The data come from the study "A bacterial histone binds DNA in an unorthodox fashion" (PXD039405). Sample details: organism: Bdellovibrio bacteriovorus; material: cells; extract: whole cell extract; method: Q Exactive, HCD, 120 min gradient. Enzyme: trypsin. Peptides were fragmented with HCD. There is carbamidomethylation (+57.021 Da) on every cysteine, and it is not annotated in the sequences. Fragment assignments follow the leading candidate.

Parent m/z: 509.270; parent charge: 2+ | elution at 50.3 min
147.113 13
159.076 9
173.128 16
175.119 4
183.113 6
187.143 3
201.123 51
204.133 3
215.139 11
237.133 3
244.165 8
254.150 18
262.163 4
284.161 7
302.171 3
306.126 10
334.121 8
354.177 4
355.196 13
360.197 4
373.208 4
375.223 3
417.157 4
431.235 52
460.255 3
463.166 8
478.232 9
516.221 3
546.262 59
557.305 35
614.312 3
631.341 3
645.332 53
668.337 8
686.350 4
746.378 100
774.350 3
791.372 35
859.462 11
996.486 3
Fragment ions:
y1: 175.119
y3: 360.197
y4: 431.235
y5: 546.262
y6: 645.332
y7: 746.378
y8: 859.462
b2: 159.076
b4: 373.208
b3-H2O: 254.150
b4-H2O: 355.196
a3: 244.165
int(SI-CO): 173.128
int(SI-H2O): 183.113
int(IT-CO): 187.143
int(SI): 201.123
int(IT): 215.139
int(SIT-H2O): 284.161
int(SIT): 302.171
Best match: ASITVDAQGR, probability 0.99
Formula: C41H72N14O16
Monoisotopic mass: 1016.5251 Da